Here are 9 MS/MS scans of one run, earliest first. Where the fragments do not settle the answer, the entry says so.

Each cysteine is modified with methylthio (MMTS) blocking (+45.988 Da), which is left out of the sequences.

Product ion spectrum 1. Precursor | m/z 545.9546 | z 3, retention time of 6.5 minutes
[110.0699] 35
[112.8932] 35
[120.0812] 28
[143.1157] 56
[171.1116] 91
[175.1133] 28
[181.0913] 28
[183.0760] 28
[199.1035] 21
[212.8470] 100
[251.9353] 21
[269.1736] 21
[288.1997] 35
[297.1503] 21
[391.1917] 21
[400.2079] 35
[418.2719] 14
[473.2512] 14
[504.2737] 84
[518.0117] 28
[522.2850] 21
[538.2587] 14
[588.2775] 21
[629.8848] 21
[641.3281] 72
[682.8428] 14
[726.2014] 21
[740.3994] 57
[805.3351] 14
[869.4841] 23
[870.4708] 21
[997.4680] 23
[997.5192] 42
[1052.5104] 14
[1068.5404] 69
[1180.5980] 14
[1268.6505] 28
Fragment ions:
* 110.07 = immonium H
* 143.12 = a2
* 171.11 = b2
* 175.11 = y1
* 199.10 = int(TP)
* 288.20 = y2
* 297.15 = int(PAQ)
* 400.21 = y3-NH3
* 504.27 = y4
* 641.33 = y5
* 682.84 = y12(2+)
* 740.40 = y6
* 997.52 = y8
* 1068.54 = y9
Peptide: VATPAQAQEVHSELR
Probability correct: 99%
Modified residues: none
Taxon: Corchorus olitorius
Order taken from the database: V1-A2, P4-Q6, Q8-E9, S12-E13

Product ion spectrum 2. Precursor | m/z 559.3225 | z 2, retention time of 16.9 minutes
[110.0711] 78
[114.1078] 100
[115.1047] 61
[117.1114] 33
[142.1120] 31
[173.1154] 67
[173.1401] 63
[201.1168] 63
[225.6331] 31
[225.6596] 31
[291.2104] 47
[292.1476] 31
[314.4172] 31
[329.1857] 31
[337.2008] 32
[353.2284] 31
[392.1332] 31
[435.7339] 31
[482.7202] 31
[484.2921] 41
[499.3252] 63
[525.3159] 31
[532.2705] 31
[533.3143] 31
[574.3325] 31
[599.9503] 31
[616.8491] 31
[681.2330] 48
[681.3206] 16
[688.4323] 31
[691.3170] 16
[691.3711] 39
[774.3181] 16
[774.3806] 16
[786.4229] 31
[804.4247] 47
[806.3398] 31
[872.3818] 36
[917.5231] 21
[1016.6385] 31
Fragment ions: nothing assigned
Peptide: no confident match

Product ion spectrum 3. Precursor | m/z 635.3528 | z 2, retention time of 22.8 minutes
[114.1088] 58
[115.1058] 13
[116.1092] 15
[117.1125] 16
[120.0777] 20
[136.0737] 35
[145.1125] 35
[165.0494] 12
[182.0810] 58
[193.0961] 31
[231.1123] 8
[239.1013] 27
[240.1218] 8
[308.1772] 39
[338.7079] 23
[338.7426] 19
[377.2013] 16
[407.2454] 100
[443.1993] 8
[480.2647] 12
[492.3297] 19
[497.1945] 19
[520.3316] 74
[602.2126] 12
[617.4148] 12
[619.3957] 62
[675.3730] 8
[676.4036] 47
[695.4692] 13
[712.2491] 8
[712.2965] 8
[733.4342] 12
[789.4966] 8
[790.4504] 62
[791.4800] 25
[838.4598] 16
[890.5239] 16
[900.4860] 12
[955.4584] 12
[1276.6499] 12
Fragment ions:
* 407.25 = b3
* 480.26 = b8-NH3(2+)
* 520.33 = b4
Peptide: LRHLLDDLM(ox)K
Probability correct: 15%
Also possible: LRHLLDDIM(ox)K (15%)
The I/L forms fit the peaks equally well.

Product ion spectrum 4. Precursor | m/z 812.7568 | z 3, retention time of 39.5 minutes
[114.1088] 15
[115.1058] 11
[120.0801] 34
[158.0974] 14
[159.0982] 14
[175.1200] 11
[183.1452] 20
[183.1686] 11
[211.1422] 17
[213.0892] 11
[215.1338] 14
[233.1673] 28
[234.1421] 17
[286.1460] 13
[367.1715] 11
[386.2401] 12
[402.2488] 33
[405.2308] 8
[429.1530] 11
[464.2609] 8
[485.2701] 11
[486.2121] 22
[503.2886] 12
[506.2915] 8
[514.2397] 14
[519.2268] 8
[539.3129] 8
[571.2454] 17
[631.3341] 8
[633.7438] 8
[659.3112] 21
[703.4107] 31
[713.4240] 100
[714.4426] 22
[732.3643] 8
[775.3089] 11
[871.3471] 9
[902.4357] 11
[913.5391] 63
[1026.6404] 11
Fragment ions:
* 120.08 = immonium F
* 158.10 = y1-NH3
* 175.12 = y1
* 183.15 = int(LP-CO)
* 211.14 = int(LP)
* 233.17 = a2
* 402.25 = y3
* 485.27 = y4-H2O
* 503.29 = y4
* 539.31 = int(PLTNL)
* 713.42 = y6
* 913.54 = y8
* 1026.64 = y9
Peptide: FLSSSPTWESGSGSISLPLTNLR
Probability correct: 90%
Modified residues: none
Taxon: Corchorus olitorius
Order taken from the database: F1-S14, S16-L17, P18-L19, N21-L22

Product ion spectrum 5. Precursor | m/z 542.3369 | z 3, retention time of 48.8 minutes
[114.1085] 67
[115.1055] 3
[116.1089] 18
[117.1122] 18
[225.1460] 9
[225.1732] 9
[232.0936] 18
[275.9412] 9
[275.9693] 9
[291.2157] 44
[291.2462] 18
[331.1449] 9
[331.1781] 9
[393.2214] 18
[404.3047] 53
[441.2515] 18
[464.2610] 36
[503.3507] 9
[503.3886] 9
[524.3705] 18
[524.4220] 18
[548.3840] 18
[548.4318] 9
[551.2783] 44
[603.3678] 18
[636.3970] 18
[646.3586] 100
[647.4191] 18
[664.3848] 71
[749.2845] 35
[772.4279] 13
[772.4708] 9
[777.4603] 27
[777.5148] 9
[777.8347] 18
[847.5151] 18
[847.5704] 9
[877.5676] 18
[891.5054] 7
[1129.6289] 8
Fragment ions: nothing assigned
Peptide: unknown

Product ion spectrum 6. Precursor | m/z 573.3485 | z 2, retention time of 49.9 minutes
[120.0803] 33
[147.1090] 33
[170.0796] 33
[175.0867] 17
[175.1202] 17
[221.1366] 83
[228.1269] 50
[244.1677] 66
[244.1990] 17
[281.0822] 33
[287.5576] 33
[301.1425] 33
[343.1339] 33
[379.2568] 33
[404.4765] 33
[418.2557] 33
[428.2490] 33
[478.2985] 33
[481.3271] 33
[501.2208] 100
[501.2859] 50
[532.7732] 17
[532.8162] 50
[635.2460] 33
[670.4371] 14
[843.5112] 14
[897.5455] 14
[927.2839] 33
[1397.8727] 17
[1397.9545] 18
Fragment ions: nothing assigned
Peptide: no peptide assigned

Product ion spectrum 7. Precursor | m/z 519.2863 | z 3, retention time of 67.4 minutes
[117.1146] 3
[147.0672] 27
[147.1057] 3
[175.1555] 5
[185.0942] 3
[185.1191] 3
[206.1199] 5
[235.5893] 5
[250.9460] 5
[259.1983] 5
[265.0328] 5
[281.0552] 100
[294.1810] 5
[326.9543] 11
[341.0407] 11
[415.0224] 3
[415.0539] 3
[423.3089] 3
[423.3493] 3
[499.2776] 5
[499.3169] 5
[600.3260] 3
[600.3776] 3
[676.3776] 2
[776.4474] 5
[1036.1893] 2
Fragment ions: nothing assigned
Peptide: no reliable match

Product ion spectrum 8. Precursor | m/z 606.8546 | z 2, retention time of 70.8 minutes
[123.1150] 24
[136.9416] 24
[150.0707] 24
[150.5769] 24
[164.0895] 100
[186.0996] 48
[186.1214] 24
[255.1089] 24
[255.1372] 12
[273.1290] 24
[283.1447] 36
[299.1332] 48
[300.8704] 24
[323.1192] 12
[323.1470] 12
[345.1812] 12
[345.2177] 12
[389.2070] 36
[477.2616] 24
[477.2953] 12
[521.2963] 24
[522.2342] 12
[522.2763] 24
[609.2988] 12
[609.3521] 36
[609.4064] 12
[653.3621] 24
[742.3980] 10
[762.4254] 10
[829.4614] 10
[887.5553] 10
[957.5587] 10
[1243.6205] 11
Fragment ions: nothing assigned
Peptide: unknown

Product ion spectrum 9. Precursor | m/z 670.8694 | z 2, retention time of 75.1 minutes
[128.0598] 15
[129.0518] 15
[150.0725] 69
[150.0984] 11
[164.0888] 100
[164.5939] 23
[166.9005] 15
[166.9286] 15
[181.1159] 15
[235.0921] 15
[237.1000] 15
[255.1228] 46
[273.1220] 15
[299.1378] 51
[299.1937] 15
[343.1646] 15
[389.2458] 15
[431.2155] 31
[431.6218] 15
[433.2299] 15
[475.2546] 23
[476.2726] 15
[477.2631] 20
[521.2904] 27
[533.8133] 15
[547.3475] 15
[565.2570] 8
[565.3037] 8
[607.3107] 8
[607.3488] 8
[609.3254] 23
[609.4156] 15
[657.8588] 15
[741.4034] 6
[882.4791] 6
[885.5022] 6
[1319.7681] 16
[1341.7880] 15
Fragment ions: nothing assigned
Peptide: no peptide assigned

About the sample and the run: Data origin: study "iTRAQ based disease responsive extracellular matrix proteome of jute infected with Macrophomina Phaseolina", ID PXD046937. Organism: Corchorus olitorius. The study asks how the extracellular matrix (cell wall) proteome of jute seedlings changes over time after infection with the stem rot fungus Macrophomina phaseolina. An uninfected control and samples taken at 24, 48 and 96 hours post infection were labelled with iTRAQ 4-plex, pooled, split by SCX into eight fractions and analysed by LC-MS/MS, with four biological replicates described. The digestion used trypsin. The mass spectrometer used for acquisition was TripleTOF 6600.